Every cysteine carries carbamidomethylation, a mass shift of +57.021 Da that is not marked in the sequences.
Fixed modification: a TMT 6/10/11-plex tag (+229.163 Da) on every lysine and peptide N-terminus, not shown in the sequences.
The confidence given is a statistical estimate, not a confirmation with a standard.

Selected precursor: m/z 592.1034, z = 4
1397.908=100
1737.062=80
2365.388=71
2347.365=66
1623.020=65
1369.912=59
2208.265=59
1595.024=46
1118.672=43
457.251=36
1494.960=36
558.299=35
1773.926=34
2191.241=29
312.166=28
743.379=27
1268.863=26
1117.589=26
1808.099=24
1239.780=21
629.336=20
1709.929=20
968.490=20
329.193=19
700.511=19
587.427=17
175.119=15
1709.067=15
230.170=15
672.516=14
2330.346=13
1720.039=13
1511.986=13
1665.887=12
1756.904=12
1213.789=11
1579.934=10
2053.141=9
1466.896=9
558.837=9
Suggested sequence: KLPKNEPQNATGAPGR
Confidence: 0.99
PTMs: only the fixed ones; Molecular formula: C95[13C]12H180N27[15N]3O29; Precursor error: -0.0 ppm; Backbone bonds with an ion: 11 of 15; Organism: Homo sapiens; Residues whose order the peaks leave open: P3-N5, G12-A13, P14-G15
Peak annotations:
  1397.908 b6+
  1737.062 b9+
  2365.388 precursor+
  1623.020 b8+
  1369.912 a6+
  1595.024 a8+
  457.251 y5+
  1494.960 b7+
  558.299 y6+
  312.166 y3-NH3+
  743.379 y8+
  1268.863 b5+
  1808.099 b10+
  629.336 y7+
  968.490 y10+
  329.193 y3+
  700.511 b2+
  587.427 b1+
  175.119 y1+
  1709.067 a9+
  230.170 cleaved tag
  672.516 a2+
  1720.039 b9-NH3+
  1665.887 y14+

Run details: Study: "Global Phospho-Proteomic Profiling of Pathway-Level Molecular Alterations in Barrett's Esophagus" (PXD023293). This one is from Homo sapiens. Experimental condition: material: esophageal biopsy; multiplexed: Barrett's esophagus, paired adjacent normal and non-Barrett's control biopsies. Enzyme: trypsin. The spectra were recorded on Q Exactive HF-X. These are deconvoluted peaks, so an ion of higher charge, the precursor included, can appear at its 1+ m/z.